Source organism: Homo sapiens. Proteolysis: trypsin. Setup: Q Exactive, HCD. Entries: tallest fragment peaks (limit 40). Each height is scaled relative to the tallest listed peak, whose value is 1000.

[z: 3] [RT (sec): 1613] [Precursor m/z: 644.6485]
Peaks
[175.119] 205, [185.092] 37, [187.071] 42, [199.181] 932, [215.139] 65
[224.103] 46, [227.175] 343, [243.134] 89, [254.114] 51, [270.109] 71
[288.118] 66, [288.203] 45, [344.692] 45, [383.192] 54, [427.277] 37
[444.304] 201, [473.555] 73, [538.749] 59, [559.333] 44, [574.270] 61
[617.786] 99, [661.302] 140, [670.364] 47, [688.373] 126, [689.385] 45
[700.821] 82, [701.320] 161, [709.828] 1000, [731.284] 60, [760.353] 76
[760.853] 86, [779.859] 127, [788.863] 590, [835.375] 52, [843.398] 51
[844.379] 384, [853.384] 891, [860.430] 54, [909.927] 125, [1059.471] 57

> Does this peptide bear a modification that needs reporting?
No, nothing to report.

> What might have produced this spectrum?
LLEGTPSSASEGDEDLRR - secure, 99%

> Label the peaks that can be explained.
* 175.119 = y1
* 185.092 = int. PS
* 187.071 = int. EG
* 199.181 = a2
* 215.139 = int. LE-CO
* 227.175 = b2
* 243.134 = int. LE
* 270.109 = int. EGT-H2O
* 288.118 = int. EGT
* 344.692 = y5 2+
* 427.277 = y3-NH3
* 444.304 = y3
* 538.749 = y9 2+
* 559.333 = y4
* 574.270 = y10 2+
* 617.786 = y11 2+
* 661.302 = y12 2+
* 670.364 = y5-H2O
* 688.373 = y5
* 700.821 = y13-H2O 2+
* 701.320 = y13-NH3 2+
* 709.828 = y13 2+
* 760.353 = y14 2+
* 760.853 = y14 2+ isotope
* 779.859 = y15-H2O 2+
* 788.863 = y15 2+
* 843.398 = y7-NH3
* 844.379 = y16-H2O 2+
* 853.384 = y16 2+
* 909.927 = y17 2+
* 1059.471 = y9-NH3

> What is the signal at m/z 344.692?
The peak at m/z 344.692 comes from y5 2+, that is, the last 5 residues (EDLRR), charge 2+.

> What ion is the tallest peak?
Ion: y13 2+. m/z: 709.828. Corresponds to the last 13 residues (PSSASEGDEDLRR), charge 2+.

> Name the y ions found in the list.
y1, y3, y4, y5, y9, y10, y11, y12, y13, y14, y15, y16 and y17.

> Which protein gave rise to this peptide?
Paralemmin-1 (PALM, O75781), residues 55 to 72.